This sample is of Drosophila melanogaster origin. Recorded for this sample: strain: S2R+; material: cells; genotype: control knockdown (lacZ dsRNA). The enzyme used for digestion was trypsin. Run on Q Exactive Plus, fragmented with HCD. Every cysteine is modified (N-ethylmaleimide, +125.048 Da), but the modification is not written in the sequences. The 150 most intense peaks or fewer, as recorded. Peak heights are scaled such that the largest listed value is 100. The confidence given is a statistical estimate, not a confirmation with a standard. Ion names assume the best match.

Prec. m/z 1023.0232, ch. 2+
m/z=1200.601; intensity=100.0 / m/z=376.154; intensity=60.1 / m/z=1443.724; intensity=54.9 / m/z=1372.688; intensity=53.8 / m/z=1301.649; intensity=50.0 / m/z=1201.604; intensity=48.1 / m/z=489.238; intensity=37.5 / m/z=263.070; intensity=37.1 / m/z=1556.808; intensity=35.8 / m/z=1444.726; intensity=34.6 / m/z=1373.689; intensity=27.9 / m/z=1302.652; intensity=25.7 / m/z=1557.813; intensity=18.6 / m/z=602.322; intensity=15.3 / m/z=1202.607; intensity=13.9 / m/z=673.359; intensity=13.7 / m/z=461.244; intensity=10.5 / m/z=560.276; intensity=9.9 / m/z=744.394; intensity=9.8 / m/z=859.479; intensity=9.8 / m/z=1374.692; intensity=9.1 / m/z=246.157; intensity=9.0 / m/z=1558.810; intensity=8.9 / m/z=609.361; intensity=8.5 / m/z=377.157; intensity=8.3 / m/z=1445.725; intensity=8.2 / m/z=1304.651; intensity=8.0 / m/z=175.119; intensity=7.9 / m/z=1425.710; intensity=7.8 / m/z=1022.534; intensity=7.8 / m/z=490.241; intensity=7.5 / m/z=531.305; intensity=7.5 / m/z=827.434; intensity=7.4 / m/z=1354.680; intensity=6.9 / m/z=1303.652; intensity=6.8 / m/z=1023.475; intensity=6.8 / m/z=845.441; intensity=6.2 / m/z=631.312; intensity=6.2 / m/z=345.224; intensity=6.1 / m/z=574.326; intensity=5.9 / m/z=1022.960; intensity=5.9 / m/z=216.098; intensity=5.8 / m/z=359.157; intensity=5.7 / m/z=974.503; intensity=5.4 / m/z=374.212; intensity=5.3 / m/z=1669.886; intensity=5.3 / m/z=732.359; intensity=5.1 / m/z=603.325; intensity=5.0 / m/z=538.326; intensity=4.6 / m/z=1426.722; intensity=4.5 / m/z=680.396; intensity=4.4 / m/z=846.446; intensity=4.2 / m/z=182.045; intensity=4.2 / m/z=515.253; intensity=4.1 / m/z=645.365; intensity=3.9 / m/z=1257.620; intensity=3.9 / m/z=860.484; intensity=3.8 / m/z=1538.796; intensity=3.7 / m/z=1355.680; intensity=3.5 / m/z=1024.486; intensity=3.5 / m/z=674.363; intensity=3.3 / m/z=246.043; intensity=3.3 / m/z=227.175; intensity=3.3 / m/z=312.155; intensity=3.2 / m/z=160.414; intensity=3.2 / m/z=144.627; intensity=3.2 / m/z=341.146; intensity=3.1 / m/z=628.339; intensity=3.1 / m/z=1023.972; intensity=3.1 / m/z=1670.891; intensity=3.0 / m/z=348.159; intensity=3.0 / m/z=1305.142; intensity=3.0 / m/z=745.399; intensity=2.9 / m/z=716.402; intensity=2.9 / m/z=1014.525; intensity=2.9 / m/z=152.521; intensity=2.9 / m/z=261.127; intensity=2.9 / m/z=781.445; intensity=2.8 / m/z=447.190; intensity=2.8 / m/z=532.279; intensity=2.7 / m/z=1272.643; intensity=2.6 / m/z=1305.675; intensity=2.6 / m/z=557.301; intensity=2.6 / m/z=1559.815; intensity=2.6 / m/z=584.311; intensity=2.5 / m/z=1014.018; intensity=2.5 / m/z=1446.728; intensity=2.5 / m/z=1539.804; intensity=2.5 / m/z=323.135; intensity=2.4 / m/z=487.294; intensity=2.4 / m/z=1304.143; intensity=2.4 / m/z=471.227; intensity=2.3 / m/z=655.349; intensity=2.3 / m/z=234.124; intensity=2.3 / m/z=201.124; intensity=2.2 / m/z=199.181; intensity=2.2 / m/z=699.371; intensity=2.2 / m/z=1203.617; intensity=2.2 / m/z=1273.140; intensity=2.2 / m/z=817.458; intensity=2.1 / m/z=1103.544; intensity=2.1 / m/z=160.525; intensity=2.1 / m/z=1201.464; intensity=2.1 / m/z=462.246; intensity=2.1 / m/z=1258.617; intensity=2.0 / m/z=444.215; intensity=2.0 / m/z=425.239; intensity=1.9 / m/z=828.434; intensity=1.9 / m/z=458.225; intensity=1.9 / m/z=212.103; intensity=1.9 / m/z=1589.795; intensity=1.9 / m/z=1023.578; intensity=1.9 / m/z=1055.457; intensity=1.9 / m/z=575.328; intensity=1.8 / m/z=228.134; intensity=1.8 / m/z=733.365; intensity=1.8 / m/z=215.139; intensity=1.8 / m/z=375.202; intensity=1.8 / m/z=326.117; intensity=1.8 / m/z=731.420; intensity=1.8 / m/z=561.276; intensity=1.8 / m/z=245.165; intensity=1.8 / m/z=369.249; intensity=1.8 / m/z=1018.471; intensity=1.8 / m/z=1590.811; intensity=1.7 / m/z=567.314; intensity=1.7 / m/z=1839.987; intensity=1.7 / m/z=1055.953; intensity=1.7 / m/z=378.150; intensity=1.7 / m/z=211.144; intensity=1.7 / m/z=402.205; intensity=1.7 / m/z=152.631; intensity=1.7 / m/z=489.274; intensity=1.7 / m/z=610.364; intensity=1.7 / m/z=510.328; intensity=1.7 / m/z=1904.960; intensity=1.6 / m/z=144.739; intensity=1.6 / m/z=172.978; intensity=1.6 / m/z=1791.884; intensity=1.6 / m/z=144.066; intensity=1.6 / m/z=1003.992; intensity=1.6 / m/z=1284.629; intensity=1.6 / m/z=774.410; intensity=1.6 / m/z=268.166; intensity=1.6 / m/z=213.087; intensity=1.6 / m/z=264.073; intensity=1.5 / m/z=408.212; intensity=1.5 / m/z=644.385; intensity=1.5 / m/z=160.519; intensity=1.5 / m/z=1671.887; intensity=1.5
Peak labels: y(1) +R 175.119, y(2) +A 246.157, y(3) +V 345.224, y(4) +W 531.305, y(5) +L 644.385, y(6) +S 731.420, y(7) +Q 859.479, y(8) +D 974.503, y(9) +E 1103.544, y(10) +P 1200.601, y(11) +T 1301.649, y(12) +A 1372.688, y(13) +A 1443.724, y(14) +L 1556.808, y(15) +L 1669.886, b(2) +DM[Oxidation] 263.070, b(3) +L 376.154, b(4) +L 489.238, b(5) +L 602.322, b(6) +A 673.359, b(7) +A 744.394, b(8) +T 845.441, y(11)-NH3 1284.629, y(12)-H2O 1354.680, y(13)-H2O 1425.710, y(14)-H2O 1538.796, b(3)-CH4SO 312.155, b(4)-CH4SO 425.239, b(4)-H2O 471.227, b(5)-CH4SO 538.326, b(5)-H2O 584.311, b(6)-CH4SO 609.361, b(6)-H2O 655.349, b(7)-CH4SO 680.396, b(8)-CH4SO 781.445, b(8)-H2O 827.434, a(3) 348.159, a(4) 461.244, a(5) 574.326, a(6) 645.365, a(7) 716.402, precursor-H2O++ 1014.018, LL-CO internal 199.181, SL internal 201.124, QS internal 216.098, LL internal 227.175, M[Oxidation]L internal 261.127, LLAA internal 369.249, M[Oxidation]LL internal 374.212, M[Oxidation]LLL internal 487.294, b(2) isotope 264.073, b(3) isotope 377.157, a(4) isotope 462.246, b(4) isotope 490.241, a(5) isotope 575.328, b(5) isotope 603.325, b(6)-CH4SO isotope 610.364, b(6) isotope 674.363, b(7) isotope 745.399, b(8)-H2O isotope 828.434, b(8) isotope 846.446, y(7) isotope 860.484, precursor-H2O++ isotope 1014.525, y(10) isotope 1201.604, y(10) 2nd isotope 1202.607, y(10) 3rd isotope 1203.617, y(11) isotope 1302.652, y(11) 2nd isotope 1303.652, y(11) 3rd isotope 1304.651, y(12)-H2O isotope 1355.680, y(12) isotope 1373.689, y(12) 2nd isotope 1374.692, y(13)-H2O isotope 1426.722, y(13) isotope 1444.726, y(13) 2nd isotope 1445.725, y(13) 3rd isotope 1446.728, y(14)-H2O isotope 1539.804, y(14) isotope 1557.813, y(14) 2nd isotope 1558.810, y(14) 3rd isotope 1559.815, y(15) isotope 1670.891, y(15) 2nd isotope 1671.887
Assignment: DM[Oxidation]LLLAATPEDQSLWVAR 99%
Modified residues: oxidation on M2 | Precursor mass error: +0.9 ppm | Intensity explained: 84% | Bond coverage: 16 of 17 | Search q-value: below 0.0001 | Observed mass: 2044.032 Da | Residues whose order the peaks leave open: D1-M2